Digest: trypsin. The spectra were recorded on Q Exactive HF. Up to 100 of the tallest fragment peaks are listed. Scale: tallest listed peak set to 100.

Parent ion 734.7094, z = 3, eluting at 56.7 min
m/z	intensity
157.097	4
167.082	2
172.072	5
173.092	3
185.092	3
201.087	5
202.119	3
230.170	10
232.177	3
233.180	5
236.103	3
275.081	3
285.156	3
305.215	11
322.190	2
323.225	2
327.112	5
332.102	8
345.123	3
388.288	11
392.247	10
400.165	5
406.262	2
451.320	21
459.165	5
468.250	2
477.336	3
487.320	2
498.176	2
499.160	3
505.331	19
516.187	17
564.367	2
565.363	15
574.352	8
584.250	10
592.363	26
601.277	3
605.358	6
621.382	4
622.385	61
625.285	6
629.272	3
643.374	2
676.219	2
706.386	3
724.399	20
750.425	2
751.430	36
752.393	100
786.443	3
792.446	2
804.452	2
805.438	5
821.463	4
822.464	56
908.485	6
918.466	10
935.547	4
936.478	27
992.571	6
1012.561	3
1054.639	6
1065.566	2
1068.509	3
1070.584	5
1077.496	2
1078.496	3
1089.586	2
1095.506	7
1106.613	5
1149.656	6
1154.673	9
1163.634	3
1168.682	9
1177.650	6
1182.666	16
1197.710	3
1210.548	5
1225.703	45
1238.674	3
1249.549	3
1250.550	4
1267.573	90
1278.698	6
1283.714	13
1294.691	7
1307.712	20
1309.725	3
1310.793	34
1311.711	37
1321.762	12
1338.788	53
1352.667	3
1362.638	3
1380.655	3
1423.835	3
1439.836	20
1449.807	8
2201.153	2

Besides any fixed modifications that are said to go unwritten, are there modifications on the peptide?
Yes. Present: a TMTpro tag on the N-terminus, carbamidomethylation on C4, carbamidomethylation on C7 and a TMTpro tag on K15.

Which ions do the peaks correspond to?
451.320 (y1), 565.363 (y2), 622.385 (y3), 751.430 (y4), 822.464 (y5), 935.547 (y6), 992.571 (y7), 1106.613 (y8), 392.247 (b1), 505.331 (b2), 592.363 (b3), 752.393 (b4), 936.478 (b6), 1210.548 (b8), 1267.573 (b9), 1380.655 (b10), 605.358 (y3-NH3), 804.452 (y5-H2O), 805.438 (y5-NH3), 1089.586 (y8-NH3), 487.320 (b2-H2O), 574.352 (b3-H2O), 918.466 (b6-H2O), 1078.496 (b7-H2O), 1250.550 (b9-NH3), 1362.638 (b10-H2O), 477.336 (a2), 564.367 (a3), 724.399 (a4), 908.485 (a6), 1352.667 (a10), 157.097 (internal-PS-CO), 167.082 (internal-PS-H2O), 172.072 (internal-NG), 173.092 (internal-AE-CO), 185.092 (internal-PS), 201.087 (internal-AE), 275.081 (internal-C[Carbamidomethyl]N), 285.156 (internal-NGL), 327.112 (internal-SC[Carbamidomethyl]P-H2O), 332.102 (internal-C[Carbamidomethyl]NG), 345.123 (internal-SC[Carbamidomethyl]P), 459.165 (internal-PSC[Carbamidomethyl]N), 516.187 (internal-PSC[Carbamidomethyl]NG), 629.272 (internal-PSC[Carbamidomethyl]NGL), 305.215 (cleaved tag)

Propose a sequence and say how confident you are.
[TMTpro]-SISC[Carbamidomethyl]PSC[Carbamidomethyl]NGLAEGNK[TMTpro]
Confidence in the match: 0.99
Other candidates: n/a

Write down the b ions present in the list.
b1, b2, b3, b4, b6, b8, b9 and b10.

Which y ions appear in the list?
y1, y2, y3, y4, y5, y6, y7 and y8.

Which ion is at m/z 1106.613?
It is y8 at m/z 1106.613: the last 8 residues (NGLAEGNK), charge 1+.

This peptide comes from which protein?
Teneurin-2 (Tenm2, Q9R1K2), residues 1222 to 1236.